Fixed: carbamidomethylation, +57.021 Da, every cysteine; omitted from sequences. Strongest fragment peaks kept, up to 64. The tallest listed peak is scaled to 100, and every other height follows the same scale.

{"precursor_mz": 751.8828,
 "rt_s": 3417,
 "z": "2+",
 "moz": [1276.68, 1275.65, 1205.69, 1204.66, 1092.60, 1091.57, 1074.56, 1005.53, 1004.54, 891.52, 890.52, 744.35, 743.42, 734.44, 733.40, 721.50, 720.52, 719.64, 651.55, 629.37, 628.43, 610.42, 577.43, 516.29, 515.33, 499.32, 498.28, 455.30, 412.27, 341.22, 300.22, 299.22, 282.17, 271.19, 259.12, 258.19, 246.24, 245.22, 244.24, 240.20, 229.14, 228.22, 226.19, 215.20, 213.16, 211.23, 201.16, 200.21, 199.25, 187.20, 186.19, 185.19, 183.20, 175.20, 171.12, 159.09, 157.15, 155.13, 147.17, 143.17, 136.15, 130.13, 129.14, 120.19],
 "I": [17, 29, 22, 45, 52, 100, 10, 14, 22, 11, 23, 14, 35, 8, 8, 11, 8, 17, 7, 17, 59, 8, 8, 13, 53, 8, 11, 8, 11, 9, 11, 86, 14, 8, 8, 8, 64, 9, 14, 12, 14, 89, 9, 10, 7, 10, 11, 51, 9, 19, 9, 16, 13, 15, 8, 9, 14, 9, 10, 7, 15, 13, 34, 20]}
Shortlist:
- NLAISNFDLPGDAR, near certain, 99%
Chemical formula: C65H103N19O22 | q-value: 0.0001 | Species: Exaiptasia diaphana | Precursor neutral mass: 1501.751 Da
Interpreted peaks: immonium F 120.19 | y(1)-H2O 157.15 | y(1) 175.20 | a(2) 200.21 | b(2)-NH3 211.23 | b(2) 228.22 | y(2) 246.24 | a(3) 271.19 | b(3)-NH3 282.17 | b(3) 299.22 | b(4) 412.27 | y(5)-NH3 498.28 | b(5) 499.32 | y(5) 515.33 | y(5) 13C 516.29 | y(6)-H2O 610.42 | y(6) 628.43 | y(6) 13C 629.37 | y(7) 743.42 | y(7) 13C 744.35 | y(8) 890.52 | y(8) 13C 891.52 | y(9) 1004.54 | y(9) 13C 1005.53 | y(10)-NH3 1074.56 | y(10) 1091.57 | y(10) 13C 1092.60 | y(11) 1204.66 | y(11) 13C 1205.69 | y(12) 1275.65 | y(12) 13C 1276.68

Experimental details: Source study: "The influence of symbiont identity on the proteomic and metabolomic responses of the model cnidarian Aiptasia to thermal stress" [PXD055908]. The sample was sourced from Exaiptasia diaphana. Proteins were subjected to digestion with trypsin. For these measurements the instrument was Orbitrap Fusion Lumos and fragmentation was done by HCD. The fragment scans are low resolution (about ±0.5 m/z).